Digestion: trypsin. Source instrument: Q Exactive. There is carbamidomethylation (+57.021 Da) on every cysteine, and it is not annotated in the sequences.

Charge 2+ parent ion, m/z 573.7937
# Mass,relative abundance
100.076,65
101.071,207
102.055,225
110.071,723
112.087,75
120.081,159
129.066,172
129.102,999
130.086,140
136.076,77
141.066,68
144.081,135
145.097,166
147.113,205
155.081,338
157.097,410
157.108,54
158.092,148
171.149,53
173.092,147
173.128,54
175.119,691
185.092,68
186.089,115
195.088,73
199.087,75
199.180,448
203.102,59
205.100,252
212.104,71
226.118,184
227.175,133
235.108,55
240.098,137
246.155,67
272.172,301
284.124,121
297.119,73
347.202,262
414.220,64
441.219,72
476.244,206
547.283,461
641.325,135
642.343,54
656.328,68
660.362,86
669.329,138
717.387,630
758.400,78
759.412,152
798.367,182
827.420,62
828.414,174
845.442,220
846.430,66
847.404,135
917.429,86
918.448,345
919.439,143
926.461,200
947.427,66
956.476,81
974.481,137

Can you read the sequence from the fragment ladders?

Precursor m/z = 573.7937, charge = 2+, neutral mass = 1145.573 Da.

y ions, from the C-terminus, starting at water plus a proton (19.018):
y1 175.119: +156.101 = R
y2 246.155: +71.036 = A
y3 347.202: +101.047 = T
y4 476.244: +129.042 = E
y5 547.283: +71.039 = A
y6 660.362: +113.079 = L/I
y7 717.387: +57.025 = G
y8 845.442: +128.055 = Q
y9 974.481: +129.039 = E
Whole peptide (MH+) minus the last y ion: 172.10 = a gap that may be A + T (this step gives no order)

The steps fix [gap 172.10]EQGLAETAR, where a mass stands for residues that they leave open. L is written for L/I.

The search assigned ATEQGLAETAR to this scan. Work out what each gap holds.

172.10 Da is AT, whose residues add up to 172.085.
Its calculated mass is 1145.568 Da, and the precursor gives 1145.573.

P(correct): 99%
Annotation:
mz,ion
175.12,y(1)
717.39,y(7)
547.28,y(5)
155.08,b(2)-H2O
347.20,y(3)
102.06,imm(E)
845.44,y(8)
101.07,imm(Q)
476.24,y(4)
828.41,y(8)-NH3
145.10,a(2)
158.09,y(1)-NH3
173.09,b(2)
974.48,y(9)
284.12,b(3)-H2O
660.36,y(6)
956.48,y(9)-H2O
112.09,imm(R-NH3)
246.16,y(2)
414.22,y(8)-H2O²⁺
157.11,y(1)-H2O